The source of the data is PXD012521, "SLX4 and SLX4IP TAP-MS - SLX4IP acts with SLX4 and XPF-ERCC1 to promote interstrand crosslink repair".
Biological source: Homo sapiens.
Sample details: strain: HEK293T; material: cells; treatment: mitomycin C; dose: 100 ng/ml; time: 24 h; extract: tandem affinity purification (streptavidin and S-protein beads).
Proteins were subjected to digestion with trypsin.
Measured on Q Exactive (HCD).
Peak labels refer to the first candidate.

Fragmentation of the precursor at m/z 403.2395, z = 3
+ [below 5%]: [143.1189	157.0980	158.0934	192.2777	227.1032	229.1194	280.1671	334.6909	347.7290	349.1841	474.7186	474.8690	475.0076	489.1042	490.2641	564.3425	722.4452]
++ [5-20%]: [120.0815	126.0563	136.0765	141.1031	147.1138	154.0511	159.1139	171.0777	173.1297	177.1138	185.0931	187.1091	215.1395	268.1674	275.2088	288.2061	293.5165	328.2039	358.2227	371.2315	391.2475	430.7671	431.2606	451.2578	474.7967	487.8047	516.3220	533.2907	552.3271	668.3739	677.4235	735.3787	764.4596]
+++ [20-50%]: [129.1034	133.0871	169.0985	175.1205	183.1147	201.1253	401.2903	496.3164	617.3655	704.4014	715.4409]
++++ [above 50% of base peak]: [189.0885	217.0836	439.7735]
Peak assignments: 175.1205 = y1, 347.7290 = y5 2+, 391.2475 = y6 2+, 439.7735 = y7 2+, 293.5165 = y7 3+, 496.3164 = y8 2+, 217.0836 = b2, 158.0934 = y1-NH3, 451.2578 = y3-NH3, 564.3425 = y4-NH3, 677.4235 = y5-NH3, 764.4596 = y6-NH3, 430.7671 = y7-H2O 2+, 431.2606 = y7-NH3 2+, 487.8047 = y8-NH3 2+, 552.3271 = y9-NH3 2+, 189.0885 = a2
ID: SELPSLIHRR [very strong]
Modifications: none
Molecular formula: C52H90N18O15
Precursor mass error: +11.0 ppm
Intensity explained: 38%
Backbone bonds with an ion: 5 of 9
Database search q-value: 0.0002
Source protein: DNA repair endonuclease XPF (ERCC4, Q92889)
Residues: 693-702